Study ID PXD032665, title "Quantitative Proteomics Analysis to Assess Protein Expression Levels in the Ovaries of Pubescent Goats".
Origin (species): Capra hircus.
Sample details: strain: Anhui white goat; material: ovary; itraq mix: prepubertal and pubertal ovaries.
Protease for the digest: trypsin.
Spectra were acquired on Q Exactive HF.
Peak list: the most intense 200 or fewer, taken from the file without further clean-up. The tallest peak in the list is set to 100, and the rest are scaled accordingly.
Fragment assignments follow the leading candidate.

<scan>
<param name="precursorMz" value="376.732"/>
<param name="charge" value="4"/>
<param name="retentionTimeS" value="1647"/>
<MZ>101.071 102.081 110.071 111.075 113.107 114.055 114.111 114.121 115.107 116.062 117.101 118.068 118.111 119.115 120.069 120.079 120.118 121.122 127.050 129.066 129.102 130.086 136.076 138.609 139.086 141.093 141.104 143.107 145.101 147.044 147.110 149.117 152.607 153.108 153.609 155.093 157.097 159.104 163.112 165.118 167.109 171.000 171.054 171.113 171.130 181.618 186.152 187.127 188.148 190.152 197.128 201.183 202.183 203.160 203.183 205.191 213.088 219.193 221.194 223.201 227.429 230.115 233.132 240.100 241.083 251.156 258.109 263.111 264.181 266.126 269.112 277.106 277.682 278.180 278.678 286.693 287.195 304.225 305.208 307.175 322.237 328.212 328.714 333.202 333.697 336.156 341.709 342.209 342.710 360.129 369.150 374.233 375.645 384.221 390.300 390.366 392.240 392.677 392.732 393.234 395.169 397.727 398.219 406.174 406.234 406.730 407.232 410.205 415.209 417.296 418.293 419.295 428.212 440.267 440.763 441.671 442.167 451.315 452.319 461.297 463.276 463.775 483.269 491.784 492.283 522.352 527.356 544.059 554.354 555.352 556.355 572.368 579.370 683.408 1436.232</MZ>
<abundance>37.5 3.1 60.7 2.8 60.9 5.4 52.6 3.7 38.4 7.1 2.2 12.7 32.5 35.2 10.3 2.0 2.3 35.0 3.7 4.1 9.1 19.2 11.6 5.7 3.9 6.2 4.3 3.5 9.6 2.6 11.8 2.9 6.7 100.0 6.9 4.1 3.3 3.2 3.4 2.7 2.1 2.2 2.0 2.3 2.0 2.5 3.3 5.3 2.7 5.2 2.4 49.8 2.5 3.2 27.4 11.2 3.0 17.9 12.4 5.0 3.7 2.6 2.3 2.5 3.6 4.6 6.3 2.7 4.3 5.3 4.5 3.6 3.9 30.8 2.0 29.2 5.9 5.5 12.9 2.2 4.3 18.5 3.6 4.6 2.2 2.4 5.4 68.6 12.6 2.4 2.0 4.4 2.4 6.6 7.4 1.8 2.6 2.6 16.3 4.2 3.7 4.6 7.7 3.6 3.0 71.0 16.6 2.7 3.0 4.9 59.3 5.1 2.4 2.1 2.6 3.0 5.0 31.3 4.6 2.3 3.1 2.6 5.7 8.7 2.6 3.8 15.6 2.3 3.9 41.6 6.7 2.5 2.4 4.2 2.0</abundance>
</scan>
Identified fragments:
451.315: y(1)
522.352: y(2)
579.370: y(3)
418.293: b(1)
555.352: b(2)
278.180: b(2)^2+
683.408: b(3)
342.209: b(3)^2+
406.730: b(4)^2+
463.276: b(5)^2+
491.784: b(6)^2+
333.202: b(3)-18^2+
333.697: b(3)-17^2+
397.727: b(4)-18^2+
398.219: b(4)-17^2+
483.269: b(6)-17^2+
390.300: a(1)
527.356: a(2)
129.066: int. GA
171.113: int. LG
258.109: int. QE
428.212: int. QELG
101.071: Imm-Q
110.071: Imm-H
305.208: cleaved tag
113.107: reporter
114.111: reporter
114.121: reporter
115.107: reporter
118.111: reporter
119.115: reporter
120.118: reporter
121.122: reporter
111.075: Imm-H 13C
342.710: b(3)^2+ 13C
407.232: b(4)^2+ 13C
419.295: b(1) 13C
452.319: y(1) 13C
463.775: b(5)^2+ 13C
492.283: b(6)^2+ 13C
556.355: b(2) 13C
Candidates: {"(itraq8)-LHQELGAK(itraq8)": 0.99}
PTMs: an iTRAQ 8-plex tag on the N-terminus and an iTRAQ 8-plex tag on K8 | Calculated monoisotopic mass: 1502.9030 Da | Intensity explained: 56% | Bond coverage: 7 of 7 | Source protein: Glycogen debranching enzyme (AGL, A0A452FWP3) | Protein positions: 714-721 | Taxon: Capra hircus | Observed mass: 1502.899 Da | Order not shown by the fragments: none